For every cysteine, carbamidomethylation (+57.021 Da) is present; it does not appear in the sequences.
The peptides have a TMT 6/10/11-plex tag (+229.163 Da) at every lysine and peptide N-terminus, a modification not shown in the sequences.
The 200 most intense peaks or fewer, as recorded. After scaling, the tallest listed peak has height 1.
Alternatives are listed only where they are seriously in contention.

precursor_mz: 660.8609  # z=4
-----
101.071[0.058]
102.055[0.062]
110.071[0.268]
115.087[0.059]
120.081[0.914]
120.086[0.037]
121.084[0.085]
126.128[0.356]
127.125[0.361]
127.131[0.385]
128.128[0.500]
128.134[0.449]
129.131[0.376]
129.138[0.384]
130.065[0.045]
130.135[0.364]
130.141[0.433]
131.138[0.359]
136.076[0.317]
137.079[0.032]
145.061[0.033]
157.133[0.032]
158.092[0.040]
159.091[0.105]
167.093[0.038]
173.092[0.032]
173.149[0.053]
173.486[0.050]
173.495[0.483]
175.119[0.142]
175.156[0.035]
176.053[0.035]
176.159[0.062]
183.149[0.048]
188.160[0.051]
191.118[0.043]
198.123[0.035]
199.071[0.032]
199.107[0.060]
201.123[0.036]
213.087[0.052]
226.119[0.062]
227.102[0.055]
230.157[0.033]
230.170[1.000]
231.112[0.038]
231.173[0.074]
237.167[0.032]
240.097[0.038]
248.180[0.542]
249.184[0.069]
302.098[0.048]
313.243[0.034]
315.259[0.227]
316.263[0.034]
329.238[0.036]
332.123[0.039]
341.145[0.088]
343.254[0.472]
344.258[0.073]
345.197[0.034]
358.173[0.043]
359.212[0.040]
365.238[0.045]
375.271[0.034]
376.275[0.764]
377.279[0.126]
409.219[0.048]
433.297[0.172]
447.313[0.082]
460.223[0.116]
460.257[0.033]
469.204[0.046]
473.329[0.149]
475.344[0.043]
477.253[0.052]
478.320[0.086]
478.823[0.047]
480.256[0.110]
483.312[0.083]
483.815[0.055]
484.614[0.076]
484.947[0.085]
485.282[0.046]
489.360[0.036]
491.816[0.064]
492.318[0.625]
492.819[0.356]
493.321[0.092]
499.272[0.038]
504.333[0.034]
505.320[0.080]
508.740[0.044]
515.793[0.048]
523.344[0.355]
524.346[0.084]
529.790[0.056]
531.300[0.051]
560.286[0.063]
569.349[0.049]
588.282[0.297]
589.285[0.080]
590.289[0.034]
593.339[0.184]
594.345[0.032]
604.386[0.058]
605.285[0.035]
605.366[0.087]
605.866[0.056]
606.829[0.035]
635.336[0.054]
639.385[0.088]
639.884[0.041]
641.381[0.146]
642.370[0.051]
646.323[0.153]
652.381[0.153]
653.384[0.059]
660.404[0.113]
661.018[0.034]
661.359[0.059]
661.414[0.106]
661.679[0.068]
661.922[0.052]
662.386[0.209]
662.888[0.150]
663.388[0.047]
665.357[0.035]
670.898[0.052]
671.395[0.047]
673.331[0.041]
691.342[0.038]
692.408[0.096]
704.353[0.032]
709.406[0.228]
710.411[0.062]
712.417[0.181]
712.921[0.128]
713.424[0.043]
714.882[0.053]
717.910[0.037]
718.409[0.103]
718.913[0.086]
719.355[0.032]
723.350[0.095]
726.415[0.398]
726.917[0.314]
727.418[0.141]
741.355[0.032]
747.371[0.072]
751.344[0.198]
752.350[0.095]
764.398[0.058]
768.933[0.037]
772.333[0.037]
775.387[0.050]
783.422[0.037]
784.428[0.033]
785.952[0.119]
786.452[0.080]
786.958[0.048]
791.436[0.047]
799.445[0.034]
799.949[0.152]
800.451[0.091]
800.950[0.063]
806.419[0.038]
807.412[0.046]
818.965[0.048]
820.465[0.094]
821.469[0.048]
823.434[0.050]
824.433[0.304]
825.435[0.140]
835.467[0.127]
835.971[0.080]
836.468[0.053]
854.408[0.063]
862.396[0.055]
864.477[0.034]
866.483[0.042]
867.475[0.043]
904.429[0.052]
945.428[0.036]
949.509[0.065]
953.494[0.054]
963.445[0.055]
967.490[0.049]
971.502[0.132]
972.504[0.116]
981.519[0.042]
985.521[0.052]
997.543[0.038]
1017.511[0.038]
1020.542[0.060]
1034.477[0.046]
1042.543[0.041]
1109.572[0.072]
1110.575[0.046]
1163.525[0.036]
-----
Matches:
1. IPEGKPENQFAFN(+0.98)GEFK (99%)
Modified residues: deamidation on N13; Chemical formula: C114[13C]12H189N24[15N]3O34; Theoretical neutral mass: 2639.4204 Da; Precursor error: -2.2 ppm; Explained intensity: 56%; Backbone bonds with an ion: 12 of 16; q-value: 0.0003; Neutral mass: 2639.414 Da; Stretches of unproven order: P2-E3, G4-K5, P6-E7, N8-Q9
Assignments: 376.275 -> y1 +K; 523.344 -> y2 +F; 652.381 -> y3 +E; 709.406 -> y4 +G; 824.433 -> y5 +N(+0.98); 971.502 -> y6 +F; 1042.543 -> y7 +A; 343.254 -> b1 +I; 569.349 -> b3 +PE; 492.318 -> b5^2+ +GK; 605.366 -> b7^2+ +PE; 726.415 -> b9^2+ +NQ; 799.949 -> b10^2+ +F; 835.467 -> b11^2+ +A; 806.419 -> y5-H2O; 807.412 -> y5-NH3; 953.494 -> y6-H2O; 477.253 -> y6-H2O^2+; 483.312 -> b5-H2O^2+; 791.436 -> b10-NH3^2+; 315.259 -> a1; 302.098 -> internal N(+0.98)GE; 341.145 -> internal PEN; 469.204 -> internal PENQ; 641.381 -> internal PEGK; 867.475 -> internal PEGKPE; 101.071 -> immonium Q; 102.055 -> immonium E; 120.081 -> immonium F; 230.170 -> cleaved tag; 126.128 -> reporter ion; 127.125 -> reporter ion; 127.131 -> reporter ion; 128.128 -> reporter ion; 128.134 -> reporter ion; 129.131 -> reporter ion; 129.138 -> reporter ion; 130.135 -> reporter ion; 130.141 -> reporter ion; 131.138 -> reporter ion; 121.084 -> immonium F isotope; 231.173 -> cleaved tag isotope; 316.263 -> a1 isotope; 344.258 -> b1 isotope; 377.279 -> y1 isotope; 483.815 -> b5-H2O^2+ isotope; 492.819 -> b5^2+ isotope; 493.321 -> b5^2+ 2nd isotope; 524.346 -> y2 isotope; 605.866 -> b7^2+ isotope; 653.384 -> y3 isotope; 710.411 -> y4 isotope; 726.917 -> b9^2+ isotope; 727.418 -> b9^2+ 2nd isotope; 800.451 -> b10^2+ isotope; 800.950 -> b10^2+ 2nd isotope; 825.435 -> y5 isotope; 835.971 -> b11^2+ isotope; 836.468 -> b11^2+ 2nd isotope; 972.504 -> y6 isotope

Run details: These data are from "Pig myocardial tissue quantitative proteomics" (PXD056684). The sample was obtained from Sus scrofa domesticus. The study asks how low cumulative doses of doxorubicin affect the myocardium of pigs with pre-existing left ventricular pressure overload from aortic banding. Sixteen pigs were split into control, doxorubicin, banding and banding plus doxorubicin groups, and the heart tissue was analysed by TMT10plex quantitative proteomics, with groups mixed within each multiplex run. Sample conditions: strain: Large White; material: myocardial tissue. Proteins were subjected to digestion with trypsin. Setup: Orbitrap Fusion, HCD.